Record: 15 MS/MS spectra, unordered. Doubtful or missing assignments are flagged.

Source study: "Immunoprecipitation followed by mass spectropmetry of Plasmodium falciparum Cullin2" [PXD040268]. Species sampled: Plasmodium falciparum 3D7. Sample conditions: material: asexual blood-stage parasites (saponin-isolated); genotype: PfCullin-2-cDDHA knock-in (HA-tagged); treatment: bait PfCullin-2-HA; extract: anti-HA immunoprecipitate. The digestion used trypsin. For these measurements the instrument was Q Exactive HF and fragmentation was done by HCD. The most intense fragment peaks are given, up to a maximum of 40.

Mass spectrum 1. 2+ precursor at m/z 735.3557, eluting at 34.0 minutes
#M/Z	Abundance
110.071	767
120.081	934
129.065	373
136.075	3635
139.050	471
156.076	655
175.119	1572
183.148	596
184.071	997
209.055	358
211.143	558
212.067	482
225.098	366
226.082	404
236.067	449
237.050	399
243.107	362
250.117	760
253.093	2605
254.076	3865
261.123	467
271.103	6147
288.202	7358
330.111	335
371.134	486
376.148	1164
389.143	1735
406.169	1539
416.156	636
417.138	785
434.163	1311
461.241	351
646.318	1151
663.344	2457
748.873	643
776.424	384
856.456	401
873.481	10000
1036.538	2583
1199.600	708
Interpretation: [+42.0106]-NNYYPLPYDIR
Posterior probability: 0.45
Peak annotations:
ion	m/z
y7	873.481
y2	288.202
b2	271.103
b2-17	254.076
Y immonium	136.075
b2-18	253.093
y8	1036.538
y5	663.344
y1	175.119
a3	406.169
b3	434.163
internal PYD	376.148
y5-17	646.318
b3-17	417.138
y9	1199.600
b3-18	416.156
internal PL-28	183.148
internal PL	211.143
internal YP	261.123
y7-17	856.456
y6	776.424
a1	129.065
a2	243.107

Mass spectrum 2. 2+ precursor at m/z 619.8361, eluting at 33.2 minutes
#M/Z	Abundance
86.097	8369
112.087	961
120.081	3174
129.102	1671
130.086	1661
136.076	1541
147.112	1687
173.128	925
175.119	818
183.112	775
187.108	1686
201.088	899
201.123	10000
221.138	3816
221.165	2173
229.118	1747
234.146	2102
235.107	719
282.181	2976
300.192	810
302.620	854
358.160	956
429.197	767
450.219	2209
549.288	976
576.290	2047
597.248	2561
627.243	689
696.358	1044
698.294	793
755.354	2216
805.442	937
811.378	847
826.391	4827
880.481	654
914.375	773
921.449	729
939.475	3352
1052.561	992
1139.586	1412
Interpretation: VSILAAIDEASK + a sodium ion in place of a proton (+21.982 Da) (site open)
Posterior probability: 0.90
Peak annotations:
ion	m/z
internal SI	201.123
L/I immonium	86.097
y8	826.391
y9	939.475
b3-18	282.181
y7	755.354
y2	234.146
y1	147.112
b2	187.108
y1-18	129.102
y1-17	130.086
y11	1139.586
y10	1052.561
b8	805.442
internal SI-28	173.128
internal EA	201.088
b3	300.192
internal SI-18	183.112

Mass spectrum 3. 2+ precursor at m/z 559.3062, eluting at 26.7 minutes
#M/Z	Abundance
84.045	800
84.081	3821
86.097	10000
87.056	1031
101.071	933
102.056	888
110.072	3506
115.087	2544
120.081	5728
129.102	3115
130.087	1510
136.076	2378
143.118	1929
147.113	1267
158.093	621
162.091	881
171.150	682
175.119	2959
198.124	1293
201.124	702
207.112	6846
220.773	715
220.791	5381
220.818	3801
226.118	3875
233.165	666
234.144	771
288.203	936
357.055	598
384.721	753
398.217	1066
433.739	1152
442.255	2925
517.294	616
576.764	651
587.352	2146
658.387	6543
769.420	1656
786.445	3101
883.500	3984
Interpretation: SFPQAGEILR
Posterior probability: 0.99
Formula: C50H80N14O15
Explained intensity: 60%
Specificity: one end was not made by the enzyme
Peak annotations:
ion	m/z
L/I immonium	86.097
a2	207.112
y6	658.387
F immonium	120.081
y8	883.500
internal PQ	226.118
y7	786.445
y1	175.119
y8(2+)	442.255
y5	587.352
y7-17	769.420
internal PQ-28	198.124
y8-17(2+)	433.739
y2	288.203
Q immonium	101.071
E immonium	102.056
E-18 immonium	84.045
y7-18(2+)	384.721
y1-17	158.093

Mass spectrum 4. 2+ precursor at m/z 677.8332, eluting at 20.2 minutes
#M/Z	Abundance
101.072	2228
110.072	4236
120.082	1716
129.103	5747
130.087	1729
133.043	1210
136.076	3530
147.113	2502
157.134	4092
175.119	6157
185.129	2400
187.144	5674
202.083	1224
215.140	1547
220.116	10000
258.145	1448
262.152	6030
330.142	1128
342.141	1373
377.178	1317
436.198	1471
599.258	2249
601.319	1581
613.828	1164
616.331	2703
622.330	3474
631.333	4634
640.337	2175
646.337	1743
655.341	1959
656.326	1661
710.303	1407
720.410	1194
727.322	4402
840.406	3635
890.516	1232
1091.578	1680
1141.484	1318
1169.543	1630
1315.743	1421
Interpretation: ALSNQIQYTC[+57.0215]R at M+1
Posterior probability: 0.99
Formula: C56H92N18O19S
Explained intensity: 32%
Peak annotations:
ion	m/z
y1	175.119
y5	727.322
a2	157.134
y6	840.406
Y immonium	136.076
b2	185.129
y4	599.258
Q immonium	101.072
y9	1169.543
y3	436.198
C(cam) immonium	133.043
internal SNQ	330.142

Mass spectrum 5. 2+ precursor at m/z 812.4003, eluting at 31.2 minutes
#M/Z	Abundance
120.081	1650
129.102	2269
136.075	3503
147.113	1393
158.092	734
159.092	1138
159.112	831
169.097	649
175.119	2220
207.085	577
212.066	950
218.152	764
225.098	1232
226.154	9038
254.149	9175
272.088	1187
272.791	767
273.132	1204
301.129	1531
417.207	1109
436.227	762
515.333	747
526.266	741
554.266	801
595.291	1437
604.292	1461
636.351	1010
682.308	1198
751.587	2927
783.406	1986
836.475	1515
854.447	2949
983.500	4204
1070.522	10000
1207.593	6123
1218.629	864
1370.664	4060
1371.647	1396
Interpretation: [+26.0157]-NLYHSEAFSINFR
Posterior probability: 0.90
Explained intensity: 78%
Peak annotations:
ion	m/z
y9	1070.522
b2	254.149
a2	226.154
y10	1207.593
y8	983.500
y11	1370.664
Y immonium	136.075
y7	854.447
y1	175.119
y6	783.406
F immonium	120.081
internal YH	301.129
y10(2+)	604.292
y10-18(2+)	595.291
internal HS	225.098
internal YH-28	273.132
b3	417.207
y5	636.351
b4	554.266
y3	436.227
y1-17	158.092
internal HS-18	207.085

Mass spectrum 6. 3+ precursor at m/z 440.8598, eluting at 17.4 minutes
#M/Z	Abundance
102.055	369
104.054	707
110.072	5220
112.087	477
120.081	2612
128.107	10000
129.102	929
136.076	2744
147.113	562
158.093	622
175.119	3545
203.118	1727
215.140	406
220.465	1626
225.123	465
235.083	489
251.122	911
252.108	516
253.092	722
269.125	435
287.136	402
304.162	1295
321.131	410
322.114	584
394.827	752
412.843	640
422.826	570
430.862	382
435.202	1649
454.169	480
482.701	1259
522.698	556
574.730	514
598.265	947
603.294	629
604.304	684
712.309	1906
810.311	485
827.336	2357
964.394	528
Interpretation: [+42.0106]-LSNHDNYMER
Posterior probability: 0.90
Formula: C54H81N17O20S
Explained intensity: 72%
Peak annotations:
ion	m/z
a1	128.107
H immonium	110.072
y1	175.119
Y immonium	136.076
y6	827.336
y5	712.309
y3	435.202
y2	304.162
y7(2+)	482.701
y4	598.265
internal HD	253.092
M immonium	104.054
y1-17	158.093
y7	964.394
internal NH	252.108
y9-17(2+)	574.730
y6-17	810.311
internal SNHD	454.169
R-17 immonium	112.087
b2-18	225.123
a2	215.140
y2-17	287.136
E immonium	102.055

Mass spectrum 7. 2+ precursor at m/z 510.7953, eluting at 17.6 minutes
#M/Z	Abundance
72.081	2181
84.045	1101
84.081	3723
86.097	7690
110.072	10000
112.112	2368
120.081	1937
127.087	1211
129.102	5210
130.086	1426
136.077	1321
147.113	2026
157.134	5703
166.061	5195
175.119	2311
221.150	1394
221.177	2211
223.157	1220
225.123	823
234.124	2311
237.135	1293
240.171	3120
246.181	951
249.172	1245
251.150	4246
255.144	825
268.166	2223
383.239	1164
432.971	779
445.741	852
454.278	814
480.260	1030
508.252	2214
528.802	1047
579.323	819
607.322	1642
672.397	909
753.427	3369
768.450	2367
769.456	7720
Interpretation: [+26.0157]-LQGEIAHVK
Posterior probability: 0.75
Peak annotations:
ion	m/z
H immonium	110.072
L/I immonium	86.097
y1-18	129.102
K-17 immonium	84.081
y7	753.427
a2	240.171
a1	112.112
b2	268.166
V immonium	72.081
y1	147.113
y1-17	130.086
y3	383.239
E-18 immonium	84.045
y2	246.181
y4	454.278

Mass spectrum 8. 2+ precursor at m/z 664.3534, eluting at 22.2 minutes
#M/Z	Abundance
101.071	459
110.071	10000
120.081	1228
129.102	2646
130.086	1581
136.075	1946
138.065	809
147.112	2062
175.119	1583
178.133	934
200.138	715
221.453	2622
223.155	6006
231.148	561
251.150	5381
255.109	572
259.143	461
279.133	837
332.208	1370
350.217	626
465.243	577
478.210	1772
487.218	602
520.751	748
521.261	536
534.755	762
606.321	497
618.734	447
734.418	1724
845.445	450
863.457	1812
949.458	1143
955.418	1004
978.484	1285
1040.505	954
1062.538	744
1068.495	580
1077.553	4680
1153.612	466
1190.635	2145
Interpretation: HLVDEPQNLIK plus a sodium ion in place of a proton (+21.982 Da), site not determined
Posterior probability: 0.90
Peak annotations:
ion	m/z
H immonium	110.071
a2	223.155
b2	251.150
y9	1077.553
y1-18	129.102
y10	1190.635
y1	147.112
y7	863.457
b8(2+)	478.210
y1-17	130.086
b3-18	332.208
y8	978.484
b8	955.418
a9	1040.505
b9(2+)	534.755
b3	350.217
b9	1068.495
b4	465.243
Q immonium	101.071
y7-18	845.445

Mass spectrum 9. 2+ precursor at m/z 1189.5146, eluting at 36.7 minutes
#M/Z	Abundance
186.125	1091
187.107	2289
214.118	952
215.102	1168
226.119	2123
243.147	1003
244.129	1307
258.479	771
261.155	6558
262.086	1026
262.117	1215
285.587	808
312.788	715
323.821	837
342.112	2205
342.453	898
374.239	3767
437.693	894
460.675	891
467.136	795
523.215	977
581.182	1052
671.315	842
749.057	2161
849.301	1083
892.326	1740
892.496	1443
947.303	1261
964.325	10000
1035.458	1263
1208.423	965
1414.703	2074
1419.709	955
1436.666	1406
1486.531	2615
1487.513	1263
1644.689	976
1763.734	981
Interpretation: DVDDNGPNDPFYDGTFNVLNK plus a sodium ion in place of a proton (+21.982 Da), site not determined
Posterior probability: 0.40
Peak annotations:
ion	m/z
b9	964.325
y2	261.155
y3	374.239
b13	1486.531
a2	187.107
y12	1414.703
y8	892.496
y2-17	244.129
b9-17	947.303
internal FN	262.117
b2	215.102
internal NV-28	186.125
b8	849.301
b5	581.182
y2-18	243.147
internal DPFY	523.215
b11	1208.423
internal NV	214.118
b4	467.136

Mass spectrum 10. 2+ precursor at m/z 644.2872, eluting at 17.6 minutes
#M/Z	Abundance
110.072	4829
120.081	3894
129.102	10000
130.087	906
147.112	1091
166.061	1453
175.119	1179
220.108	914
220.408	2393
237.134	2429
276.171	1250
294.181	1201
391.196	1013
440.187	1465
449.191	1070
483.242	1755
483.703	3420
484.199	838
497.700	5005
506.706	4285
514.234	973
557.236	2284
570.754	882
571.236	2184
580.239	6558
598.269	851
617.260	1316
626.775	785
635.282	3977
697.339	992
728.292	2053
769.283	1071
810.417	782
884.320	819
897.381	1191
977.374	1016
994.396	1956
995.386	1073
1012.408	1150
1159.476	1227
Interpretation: FKDLGEEHFK with a calcium ion in place of two protons (+37.947 Da) (unlocalised)
Posterior probability: 0.90
Peak annotations:
ion	m/z
y1-18	129.102
b8(2+)	497.700
H immonium	110.072
y8(2+)	506.706
p-18(2+)	635.282
F immonium	120.081
b9(2+)	571.236
b6	728.292
b8	994.396
y7-18(2+)	440.187
b2	276.171
y2	294.181
y7	897.381
y8	1012.408
y1	147.112
y8-17	995.386
y7(2+)	449.191
b8-17	977.374
b3	391.196
y1-17	130.087
y9(2+)	570.754

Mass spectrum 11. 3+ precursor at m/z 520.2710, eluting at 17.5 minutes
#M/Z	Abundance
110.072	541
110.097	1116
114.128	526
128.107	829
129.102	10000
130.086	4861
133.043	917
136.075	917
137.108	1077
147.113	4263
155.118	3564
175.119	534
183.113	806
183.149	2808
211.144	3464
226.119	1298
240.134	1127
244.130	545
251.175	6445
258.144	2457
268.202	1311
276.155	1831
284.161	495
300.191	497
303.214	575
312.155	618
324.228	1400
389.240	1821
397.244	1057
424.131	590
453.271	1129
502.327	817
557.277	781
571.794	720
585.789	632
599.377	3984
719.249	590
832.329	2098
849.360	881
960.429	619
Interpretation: [+26.0157]-LKEC[+57.0215]C[+57.0215]DKPLLEK
Posterior probability: 0.85
Explained intensity: 76%
Peak annotations:
ion	m/z
y1-18	129.102
b2-17	251.175
y1-17	130.086
y1	147.113
y5	599.377
internal PL	211.144
internal PL-28	183.149
y2-18	258.144
b6	832.329
y2	276.155
y3	389.240
internal PLL	324.228
b2	268.202
internal PLLE	453.271
b3	397.244
C(cam) immonium	133.043
y4	502.327
b4	557.277
b9(2+)	585.789
b7	960.429
internal DK	244.130
y5(2+)	300.191

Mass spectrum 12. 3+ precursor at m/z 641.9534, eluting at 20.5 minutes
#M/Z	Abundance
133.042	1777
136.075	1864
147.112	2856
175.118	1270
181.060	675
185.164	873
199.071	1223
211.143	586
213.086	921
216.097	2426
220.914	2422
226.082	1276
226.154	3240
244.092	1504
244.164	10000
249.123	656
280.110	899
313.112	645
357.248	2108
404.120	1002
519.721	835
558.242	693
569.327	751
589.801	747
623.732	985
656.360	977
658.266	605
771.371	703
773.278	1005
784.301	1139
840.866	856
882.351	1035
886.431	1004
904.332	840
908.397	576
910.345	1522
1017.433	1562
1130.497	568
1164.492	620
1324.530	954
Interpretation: unknown

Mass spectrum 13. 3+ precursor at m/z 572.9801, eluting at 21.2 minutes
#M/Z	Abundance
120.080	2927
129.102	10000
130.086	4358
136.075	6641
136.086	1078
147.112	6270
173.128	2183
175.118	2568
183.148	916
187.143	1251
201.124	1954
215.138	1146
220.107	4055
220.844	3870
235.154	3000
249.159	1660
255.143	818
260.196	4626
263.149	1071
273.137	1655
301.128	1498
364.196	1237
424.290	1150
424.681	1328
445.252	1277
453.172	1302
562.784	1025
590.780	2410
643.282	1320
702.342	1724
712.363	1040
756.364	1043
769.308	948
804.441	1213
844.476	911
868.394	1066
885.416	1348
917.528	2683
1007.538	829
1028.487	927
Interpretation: [+26.0157]-VHTVLISTQHAEDIK
Posterior probability: 0.40
Peak annotations:
ion	m/z
y1-18	129.102
y1	147.112
y2	260.196
y1-17	130.086
a2	235.154
internal HAED	453.172
b4-18	445.252
b3	364.196
b2	263.149
y6	712.363
y10-17(2+)	562.784
y9	1028.487

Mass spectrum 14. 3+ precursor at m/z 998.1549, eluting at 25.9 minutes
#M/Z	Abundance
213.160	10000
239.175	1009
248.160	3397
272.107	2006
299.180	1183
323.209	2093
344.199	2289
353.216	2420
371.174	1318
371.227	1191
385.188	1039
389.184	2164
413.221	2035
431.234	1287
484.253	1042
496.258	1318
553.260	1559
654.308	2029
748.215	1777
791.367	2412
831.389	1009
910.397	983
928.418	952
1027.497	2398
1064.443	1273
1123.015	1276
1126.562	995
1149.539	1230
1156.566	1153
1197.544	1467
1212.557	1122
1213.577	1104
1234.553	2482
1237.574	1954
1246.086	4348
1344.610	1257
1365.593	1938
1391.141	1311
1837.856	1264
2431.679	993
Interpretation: no reliable match

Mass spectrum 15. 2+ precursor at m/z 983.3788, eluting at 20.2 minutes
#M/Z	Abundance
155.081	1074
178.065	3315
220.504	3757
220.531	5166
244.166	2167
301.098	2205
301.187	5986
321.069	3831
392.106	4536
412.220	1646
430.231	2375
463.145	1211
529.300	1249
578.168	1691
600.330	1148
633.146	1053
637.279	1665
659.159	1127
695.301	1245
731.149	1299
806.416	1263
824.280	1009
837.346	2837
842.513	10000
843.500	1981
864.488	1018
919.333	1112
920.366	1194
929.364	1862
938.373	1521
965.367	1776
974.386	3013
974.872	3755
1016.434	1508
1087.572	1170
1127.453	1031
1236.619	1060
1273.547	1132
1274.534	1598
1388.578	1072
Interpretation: no confident match